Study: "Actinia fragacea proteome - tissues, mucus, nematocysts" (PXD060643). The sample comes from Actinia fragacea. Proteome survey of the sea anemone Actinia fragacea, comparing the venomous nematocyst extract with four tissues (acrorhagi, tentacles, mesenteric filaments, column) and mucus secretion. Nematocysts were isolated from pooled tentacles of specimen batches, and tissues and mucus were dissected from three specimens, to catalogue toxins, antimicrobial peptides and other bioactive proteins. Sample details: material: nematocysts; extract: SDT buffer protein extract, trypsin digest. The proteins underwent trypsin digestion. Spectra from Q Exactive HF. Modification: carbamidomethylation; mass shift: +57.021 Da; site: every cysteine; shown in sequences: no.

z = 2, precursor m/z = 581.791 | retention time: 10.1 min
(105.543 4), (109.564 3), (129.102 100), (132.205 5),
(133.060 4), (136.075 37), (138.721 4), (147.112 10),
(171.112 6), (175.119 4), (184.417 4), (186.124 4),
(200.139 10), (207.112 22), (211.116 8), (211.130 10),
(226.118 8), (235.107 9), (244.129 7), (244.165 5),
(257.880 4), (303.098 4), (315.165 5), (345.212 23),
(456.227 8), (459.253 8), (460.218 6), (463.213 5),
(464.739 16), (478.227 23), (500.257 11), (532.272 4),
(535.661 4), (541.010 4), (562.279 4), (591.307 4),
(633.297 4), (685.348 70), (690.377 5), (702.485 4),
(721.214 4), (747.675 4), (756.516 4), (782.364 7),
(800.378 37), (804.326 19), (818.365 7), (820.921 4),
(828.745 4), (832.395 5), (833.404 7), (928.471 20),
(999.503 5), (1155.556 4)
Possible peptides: {"YAKDPENPTK": "99%"}
Molecular formula: C51H79N13O18
Explained intensity: 72%
Cleavages seen: 7 of 9
Protein: Large ribosomal subunit protein uL22 (LOC116294631, A0A6P8HZM7)
Precursor neutral mass: 1161.567 Da
Residues the ladder does not order: P5-E6, P8-T9
Annotation:
mz,ion
129.102,y1-H2O
136.075,immonium Y
147.112,y1
200.139,internal AK
207.112,a2
235.107,b2
244.129,internal KD
315.165,internal AKD
345.212,y3
456.227,y8-NH3 2+
459.253,y4
460.218,b4-H2O
464.739,y8 2+
478.227,b4
500.257,y9 2+
685.348,y6
782.364,y7-H2O
800.378,y7
818.365,b7
928.471,y8
999.503,y9